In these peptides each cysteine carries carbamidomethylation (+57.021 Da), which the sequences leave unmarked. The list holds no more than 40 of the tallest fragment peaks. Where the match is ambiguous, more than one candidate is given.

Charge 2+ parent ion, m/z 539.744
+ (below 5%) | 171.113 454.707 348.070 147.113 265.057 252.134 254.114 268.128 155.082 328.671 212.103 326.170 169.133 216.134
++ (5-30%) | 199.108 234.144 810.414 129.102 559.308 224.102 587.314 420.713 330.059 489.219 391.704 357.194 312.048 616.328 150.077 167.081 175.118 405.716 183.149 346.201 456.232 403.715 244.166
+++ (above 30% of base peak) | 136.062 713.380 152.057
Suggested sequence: TPS(ph)PGPVESK
Assignment confidence: confident, 99%
Competing matches: none in contention
Modifications: phosphorylation on S3; Theoretical neutral mass: 1077.4744 Da; Matched intensity: 38%; Bond coverage: 7 of 9; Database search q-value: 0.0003; Source protein: Protein FAM83B (FAM83B, Q5T0W9); Protein's organism: Homo sapiens; Neutral mass: 1077.473 Da; Residues the ladder does not order: P6-E8
Fragment matches:
| m/z | ion |
|---|---|
| 713.380 | y7 |
| 199.108 | b2 |
| 234.144 | y2 |
| 129.102 | y1-H2O |
| 559.308 | y5 |
| 489.219 | y9 2+ |
| 391.704 | y8-H3PO4 2+ |
| 357.194 | y7 2+ |
| 616.328 | y6 |
| 171.113 | a2 |
| 147.113 | y1 |
| 252.134 | int. PGP |
| 268.128 | b3-H3PO4 |
| 326.170 | int. PVE |
| 216.134 | y2-H2O |

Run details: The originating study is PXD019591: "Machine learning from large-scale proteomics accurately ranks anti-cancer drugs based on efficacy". Taxon: Homo sapiens. Recorded for this sample: material: cancer cell line. The digestion used trypsin. MS/MS acquired on Q Exactive Plus.